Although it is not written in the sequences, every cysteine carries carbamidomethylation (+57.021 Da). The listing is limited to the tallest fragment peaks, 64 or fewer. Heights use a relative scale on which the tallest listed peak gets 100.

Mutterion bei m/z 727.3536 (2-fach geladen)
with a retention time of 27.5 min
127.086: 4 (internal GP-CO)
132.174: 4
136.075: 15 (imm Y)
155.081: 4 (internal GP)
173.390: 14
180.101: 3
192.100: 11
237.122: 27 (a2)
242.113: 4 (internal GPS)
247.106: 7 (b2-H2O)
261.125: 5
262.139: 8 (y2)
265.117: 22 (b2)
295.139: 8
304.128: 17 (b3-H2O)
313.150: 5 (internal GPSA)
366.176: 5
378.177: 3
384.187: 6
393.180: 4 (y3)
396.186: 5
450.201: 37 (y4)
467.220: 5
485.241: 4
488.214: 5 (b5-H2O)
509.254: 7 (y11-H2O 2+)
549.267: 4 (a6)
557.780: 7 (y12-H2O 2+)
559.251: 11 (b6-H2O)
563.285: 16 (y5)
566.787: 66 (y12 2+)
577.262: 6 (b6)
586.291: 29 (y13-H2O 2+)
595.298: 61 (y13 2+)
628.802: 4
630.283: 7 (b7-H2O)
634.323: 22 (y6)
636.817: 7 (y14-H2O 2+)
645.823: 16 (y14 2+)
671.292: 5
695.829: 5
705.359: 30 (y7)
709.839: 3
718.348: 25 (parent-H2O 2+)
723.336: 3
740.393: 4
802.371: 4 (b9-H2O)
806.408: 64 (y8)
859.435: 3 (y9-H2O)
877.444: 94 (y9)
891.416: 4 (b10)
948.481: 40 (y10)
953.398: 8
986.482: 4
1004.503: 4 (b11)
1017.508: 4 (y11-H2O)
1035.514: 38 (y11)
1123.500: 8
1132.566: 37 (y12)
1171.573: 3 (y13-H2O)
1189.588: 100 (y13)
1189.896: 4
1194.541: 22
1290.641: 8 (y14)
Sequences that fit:
* YTGPSAATAAIGMDK: 99%
Mods: none
Calculated monoisotopic mass: 1452.6919 Da
Explained intensity: 86%
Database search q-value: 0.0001
From protein: D-alanine--D-alanine ligase (ddl, A0A0D8FRK4)
Species: Ferrimicrobium acidiphilum
Neutral mass: 1452.693 Da

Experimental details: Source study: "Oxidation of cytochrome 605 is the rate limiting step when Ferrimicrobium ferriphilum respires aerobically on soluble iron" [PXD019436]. This one is from Ferrimicrobium acidiphilum DSM 19497. The sample: run type: fraction series; strain: DSM 19497; material: cells; fraction: basic reverse phase fraction 08. Enzyme: trypsin. Which instrument and fragmentation? Orbitrap Fusion and HCD.